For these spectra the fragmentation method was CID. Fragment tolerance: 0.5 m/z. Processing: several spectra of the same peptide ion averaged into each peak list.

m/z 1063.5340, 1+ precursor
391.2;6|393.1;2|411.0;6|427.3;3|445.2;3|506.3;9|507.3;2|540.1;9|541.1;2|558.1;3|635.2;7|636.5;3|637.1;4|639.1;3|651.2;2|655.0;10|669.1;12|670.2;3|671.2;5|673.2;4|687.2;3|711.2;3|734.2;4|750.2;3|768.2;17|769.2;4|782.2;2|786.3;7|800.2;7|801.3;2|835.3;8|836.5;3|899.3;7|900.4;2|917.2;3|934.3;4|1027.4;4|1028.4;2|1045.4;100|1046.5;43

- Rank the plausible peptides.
  * EVTVEDLMK: almost certain, 99%

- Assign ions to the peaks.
  506.3,y4
507.3,y4 isotope
540.1,b5-H2O
541.1,b5-H2O isotope
655.0,b6-H2O
768.2,b7-H2O
769.2,b7-H2O isotope
835.3,y7
1045.4,precursor-H2O

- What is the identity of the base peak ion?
  At m/z 1045.4 the ion is precursor-H2O, which denotes the whole peptide after loss of water.

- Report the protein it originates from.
  Pyruvate formate-lyase 1-activating enzyme (pflA, P0A9N4), residues 50 to 58.

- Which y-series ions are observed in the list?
  y4 and y7.